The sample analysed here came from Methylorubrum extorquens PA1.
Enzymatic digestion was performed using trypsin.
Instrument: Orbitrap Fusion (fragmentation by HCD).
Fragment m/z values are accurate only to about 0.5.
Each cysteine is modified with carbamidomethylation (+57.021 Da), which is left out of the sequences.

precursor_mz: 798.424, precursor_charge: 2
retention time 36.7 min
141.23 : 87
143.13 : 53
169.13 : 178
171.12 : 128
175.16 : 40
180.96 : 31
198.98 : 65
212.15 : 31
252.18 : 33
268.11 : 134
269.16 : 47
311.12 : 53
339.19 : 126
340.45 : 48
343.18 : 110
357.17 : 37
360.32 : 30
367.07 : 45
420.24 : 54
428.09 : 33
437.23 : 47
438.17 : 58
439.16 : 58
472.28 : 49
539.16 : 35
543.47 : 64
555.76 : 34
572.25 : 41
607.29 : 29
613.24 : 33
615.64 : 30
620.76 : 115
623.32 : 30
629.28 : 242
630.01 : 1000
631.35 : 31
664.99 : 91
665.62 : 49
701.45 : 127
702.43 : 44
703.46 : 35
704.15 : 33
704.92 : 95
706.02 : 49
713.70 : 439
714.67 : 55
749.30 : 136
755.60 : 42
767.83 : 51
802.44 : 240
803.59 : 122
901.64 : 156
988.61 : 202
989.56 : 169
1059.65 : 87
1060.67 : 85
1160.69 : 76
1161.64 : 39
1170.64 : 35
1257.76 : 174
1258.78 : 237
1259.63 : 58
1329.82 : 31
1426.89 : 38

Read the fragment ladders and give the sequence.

Since the precursor at m/z 798.424 has charge 2+, its neutral mass is 1594.833 Da.

y ladder as read from the C-terminus, with water plus a proton (19.018) as the base:
y1 175.16: +156.14 = R
y3 343.18: +168.02 = maybe A + P; order not shown
y4 472.28: +129.10 = E
y5 543.47: +71.19 = A
y7 701.45: +157.98 = maybe A + S, or G + T; order not shown
y8 802.44: +100.99 = T
y9 901.64: +99.20 = V
y10 988.61: +86.97 = S
y11 1059.65: +71.04 = A
y12 1160.69: +101.04 = T
y13 1257.76: +97.07 = P
Spacing between the final y ion and MH+: 338.08 = a gap that this step does not resolve

b series, N-terminal end first, starting from the mass of a proton (1.007):
b2 171.12: +170.11 = maybe A + V, or G + L/I; order not shown
b3 268.11: +96.99 = P
b4 339.19: +71.08 = A

Combined: [170.11 Da]PAPTASVT[157.98 Da]AE[168.02 Da]R. These steps give only the mass of each gap.

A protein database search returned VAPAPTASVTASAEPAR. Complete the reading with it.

VA accounts for the 170.11 gap (calc. 170.106).
AS accounts for the 157.98 gap (calc. 158.069).
PA accounts for the 168.02 gap (calc. 168.090).
The peptide's calculated mass is 1594.831 Da.

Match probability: 99%
Assignments: {"a2": 143.13, "b2": 171.12, "y1": 175.16, "b3": 268.11, "a4": 311.12, "b4": 339.19, "y3": 343.18, "y4": 472.28, "y5": 543.47, "y6-NH3": 613.24, "y13++": 629.28, "y14++": 664.99, "y7": 701.45, "y7 isotope": 702.43, "y15++": 713.70, "y16++": 749.30, "y8": 802.44, "y8 isotope": 803.59, "y9": 901.64, "y10": 988.61, "y11": 1059.65, "y12": 1160.69, "y12 isotope": 1161.64, "y13": 1257.76}